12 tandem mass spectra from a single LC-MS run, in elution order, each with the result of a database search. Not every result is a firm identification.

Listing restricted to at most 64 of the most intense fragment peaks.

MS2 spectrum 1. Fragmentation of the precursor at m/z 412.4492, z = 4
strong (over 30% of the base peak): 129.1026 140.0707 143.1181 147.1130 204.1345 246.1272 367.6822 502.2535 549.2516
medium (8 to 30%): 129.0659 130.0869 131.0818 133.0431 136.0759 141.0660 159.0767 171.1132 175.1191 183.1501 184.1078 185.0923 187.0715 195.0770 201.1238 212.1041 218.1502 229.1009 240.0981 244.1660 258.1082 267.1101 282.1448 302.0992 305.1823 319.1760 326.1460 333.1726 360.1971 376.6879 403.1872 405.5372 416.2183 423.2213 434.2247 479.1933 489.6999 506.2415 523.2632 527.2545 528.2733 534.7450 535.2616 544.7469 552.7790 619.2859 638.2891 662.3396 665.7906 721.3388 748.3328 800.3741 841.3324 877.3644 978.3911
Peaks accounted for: none
Best hit: unidentified

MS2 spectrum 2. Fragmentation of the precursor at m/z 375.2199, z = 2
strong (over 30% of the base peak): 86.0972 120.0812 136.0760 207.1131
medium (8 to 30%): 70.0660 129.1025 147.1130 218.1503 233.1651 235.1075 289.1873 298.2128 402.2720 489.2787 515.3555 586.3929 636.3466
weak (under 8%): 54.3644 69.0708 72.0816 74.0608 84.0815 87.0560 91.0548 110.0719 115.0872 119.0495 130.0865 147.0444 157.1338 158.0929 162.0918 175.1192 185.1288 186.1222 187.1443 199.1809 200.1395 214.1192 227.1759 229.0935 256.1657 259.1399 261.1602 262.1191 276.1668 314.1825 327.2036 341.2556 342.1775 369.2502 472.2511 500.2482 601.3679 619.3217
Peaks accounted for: none
Best hit: none found

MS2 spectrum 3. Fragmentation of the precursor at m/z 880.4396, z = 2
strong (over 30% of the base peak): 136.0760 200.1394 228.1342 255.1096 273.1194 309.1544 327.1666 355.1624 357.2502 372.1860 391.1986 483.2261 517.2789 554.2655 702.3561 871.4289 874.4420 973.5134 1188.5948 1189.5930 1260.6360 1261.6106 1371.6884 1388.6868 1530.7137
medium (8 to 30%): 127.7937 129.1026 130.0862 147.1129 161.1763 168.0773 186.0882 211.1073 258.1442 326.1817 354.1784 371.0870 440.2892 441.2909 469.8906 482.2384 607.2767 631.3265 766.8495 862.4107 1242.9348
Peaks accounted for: none
Best hit: unassigned

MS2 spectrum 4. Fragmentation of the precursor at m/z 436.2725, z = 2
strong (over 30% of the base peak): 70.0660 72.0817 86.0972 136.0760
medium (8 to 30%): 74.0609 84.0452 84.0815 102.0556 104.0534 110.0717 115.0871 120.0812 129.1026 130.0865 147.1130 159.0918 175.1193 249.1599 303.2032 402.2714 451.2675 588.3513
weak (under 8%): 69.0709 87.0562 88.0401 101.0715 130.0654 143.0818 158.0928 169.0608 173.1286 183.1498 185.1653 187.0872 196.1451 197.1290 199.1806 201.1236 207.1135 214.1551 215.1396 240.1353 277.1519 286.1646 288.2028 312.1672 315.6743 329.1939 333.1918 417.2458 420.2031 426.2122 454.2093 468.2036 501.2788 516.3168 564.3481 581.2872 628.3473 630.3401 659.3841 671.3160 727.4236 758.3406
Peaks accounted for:
72.0817 imm V
84.0815 imm K-NH3
86.0972 imm L/I
87.0562 imm N
129.1026 y1-H2O
130.0865 y1-NH3
147.1130 y1
303.2032 y3
417.2458 y4
Best hit: KLVNNVGK
Est. probability: 15%
Other possibilities: VLADLGRK (prob. 10%)

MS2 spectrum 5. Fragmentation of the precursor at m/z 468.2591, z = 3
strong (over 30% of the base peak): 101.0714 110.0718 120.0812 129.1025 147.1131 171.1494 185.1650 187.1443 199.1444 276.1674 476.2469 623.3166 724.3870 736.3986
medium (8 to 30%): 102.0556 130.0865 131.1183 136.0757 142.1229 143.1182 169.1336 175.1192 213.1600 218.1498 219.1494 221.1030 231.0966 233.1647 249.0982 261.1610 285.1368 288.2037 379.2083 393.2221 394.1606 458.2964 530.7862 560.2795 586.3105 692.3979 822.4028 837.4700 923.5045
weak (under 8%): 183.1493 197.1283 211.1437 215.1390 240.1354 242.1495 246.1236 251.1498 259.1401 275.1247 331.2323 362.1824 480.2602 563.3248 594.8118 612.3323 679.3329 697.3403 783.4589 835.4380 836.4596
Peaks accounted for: none
Best hit: none found

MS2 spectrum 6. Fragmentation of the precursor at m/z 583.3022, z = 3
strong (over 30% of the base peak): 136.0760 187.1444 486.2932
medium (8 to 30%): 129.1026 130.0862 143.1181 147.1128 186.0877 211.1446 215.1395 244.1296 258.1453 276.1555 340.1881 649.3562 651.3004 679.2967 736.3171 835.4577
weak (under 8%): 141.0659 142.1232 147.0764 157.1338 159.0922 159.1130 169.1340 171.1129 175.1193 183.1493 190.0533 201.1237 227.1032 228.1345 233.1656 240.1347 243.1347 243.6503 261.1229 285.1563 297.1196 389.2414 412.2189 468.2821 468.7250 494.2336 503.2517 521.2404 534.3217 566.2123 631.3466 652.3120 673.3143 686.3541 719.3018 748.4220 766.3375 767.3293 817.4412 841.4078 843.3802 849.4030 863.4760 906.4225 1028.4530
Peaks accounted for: none
Best hit: no reliable match

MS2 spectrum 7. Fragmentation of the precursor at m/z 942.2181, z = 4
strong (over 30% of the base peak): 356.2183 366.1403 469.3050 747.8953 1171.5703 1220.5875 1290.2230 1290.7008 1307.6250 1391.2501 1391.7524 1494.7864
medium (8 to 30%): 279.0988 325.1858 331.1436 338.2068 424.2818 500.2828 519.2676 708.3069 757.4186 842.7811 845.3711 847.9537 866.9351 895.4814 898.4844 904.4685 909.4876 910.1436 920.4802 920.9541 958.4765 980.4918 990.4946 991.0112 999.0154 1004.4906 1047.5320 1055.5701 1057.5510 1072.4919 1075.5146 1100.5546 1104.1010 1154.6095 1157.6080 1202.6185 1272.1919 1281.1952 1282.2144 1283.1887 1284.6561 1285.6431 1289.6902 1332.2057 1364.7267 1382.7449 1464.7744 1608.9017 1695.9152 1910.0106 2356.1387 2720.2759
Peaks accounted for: none
Best hit: unidentified

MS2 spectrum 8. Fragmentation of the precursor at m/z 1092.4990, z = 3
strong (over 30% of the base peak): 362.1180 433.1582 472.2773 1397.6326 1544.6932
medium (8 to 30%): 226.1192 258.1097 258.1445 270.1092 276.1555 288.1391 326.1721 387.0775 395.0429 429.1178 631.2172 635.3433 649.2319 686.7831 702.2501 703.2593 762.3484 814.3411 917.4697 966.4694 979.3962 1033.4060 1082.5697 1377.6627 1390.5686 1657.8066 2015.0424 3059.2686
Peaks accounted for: none
Best hit: not identified

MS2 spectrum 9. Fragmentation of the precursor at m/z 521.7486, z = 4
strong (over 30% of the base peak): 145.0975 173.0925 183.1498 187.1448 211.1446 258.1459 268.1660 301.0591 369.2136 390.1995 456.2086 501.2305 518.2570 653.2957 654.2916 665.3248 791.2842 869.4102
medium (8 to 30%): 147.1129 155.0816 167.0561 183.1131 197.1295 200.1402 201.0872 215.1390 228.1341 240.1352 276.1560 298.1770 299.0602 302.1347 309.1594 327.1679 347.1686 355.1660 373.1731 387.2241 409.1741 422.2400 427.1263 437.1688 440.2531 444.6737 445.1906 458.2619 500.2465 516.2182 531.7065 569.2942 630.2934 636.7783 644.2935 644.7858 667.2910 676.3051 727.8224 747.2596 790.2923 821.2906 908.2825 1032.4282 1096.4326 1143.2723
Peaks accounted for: none
Best hit: no reliable match

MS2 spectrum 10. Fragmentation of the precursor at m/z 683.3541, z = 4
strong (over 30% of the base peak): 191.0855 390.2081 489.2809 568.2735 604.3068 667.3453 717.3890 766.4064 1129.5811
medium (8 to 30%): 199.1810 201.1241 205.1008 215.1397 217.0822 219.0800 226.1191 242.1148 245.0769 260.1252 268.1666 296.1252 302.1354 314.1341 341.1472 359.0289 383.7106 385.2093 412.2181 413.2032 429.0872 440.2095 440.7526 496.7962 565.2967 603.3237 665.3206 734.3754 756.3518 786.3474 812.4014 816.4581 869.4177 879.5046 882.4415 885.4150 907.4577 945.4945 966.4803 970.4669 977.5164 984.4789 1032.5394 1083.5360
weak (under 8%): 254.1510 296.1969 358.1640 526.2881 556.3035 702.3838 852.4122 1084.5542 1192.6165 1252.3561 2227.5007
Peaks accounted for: none
Best hit: unassigned
Seems to contain ions of: SMPQDVQVVLLSATMPSEVLDVTNR [z=4] - b2 219.0800, y3 390.2081, y4 489.2809, y5 604.3068, y6 717.3890, b7 786.3474, y7 816.4581, b8 885.4150, y8 945.4945, b9 984.4789, y10 1129.5811

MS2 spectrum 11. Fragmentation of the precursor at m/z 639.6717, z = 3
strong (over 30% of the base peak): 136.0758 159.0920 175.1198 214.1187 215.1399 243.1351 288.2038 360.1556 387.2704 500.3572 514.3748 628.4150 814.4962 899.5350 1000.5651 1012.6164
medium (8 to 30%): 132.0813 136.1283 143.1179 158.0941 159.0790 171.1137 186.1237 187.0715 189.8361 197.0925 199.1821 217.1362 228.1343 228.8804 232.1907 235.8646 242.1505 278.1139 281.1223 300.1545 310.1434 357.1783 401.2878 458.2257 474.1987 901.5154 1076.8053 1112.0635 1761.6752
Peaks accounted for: none
Best hit: unknown

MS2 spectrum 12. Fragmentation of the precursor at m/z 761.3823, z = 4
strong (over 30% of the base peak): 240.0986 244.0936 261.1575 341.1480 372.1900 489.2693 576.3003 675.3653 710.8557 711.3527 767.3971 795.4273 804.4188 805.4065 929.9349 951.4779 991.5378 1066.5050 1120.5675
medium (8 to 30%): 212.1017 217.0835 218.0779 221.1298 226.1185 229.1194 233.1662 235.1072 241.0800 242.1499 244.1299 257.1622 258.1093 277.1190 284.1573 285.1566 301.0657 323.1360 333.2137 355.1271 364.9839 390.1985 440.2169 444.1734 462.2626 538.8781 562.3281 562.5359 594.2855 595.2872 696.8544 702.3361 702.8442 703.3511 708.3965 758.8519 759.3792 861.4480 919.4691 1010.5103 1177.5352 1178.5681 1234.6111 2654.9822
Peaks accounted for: none
Best hit: not identified
Seems to contain ions of: GNILNQHTLENWLLAEQDFEVSVENK [z=4] - y2 261.1575, b3 285.1566, y3 390.1985, y4 489.2693, y5 576.3003, y6 675.3653, y8 951.4779, b9 991.5378, y9 1066.5050, b10 1120.5675, b11 1234.6111

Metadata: Cleaved with trypsin. How were the ions fragmented? By HCD.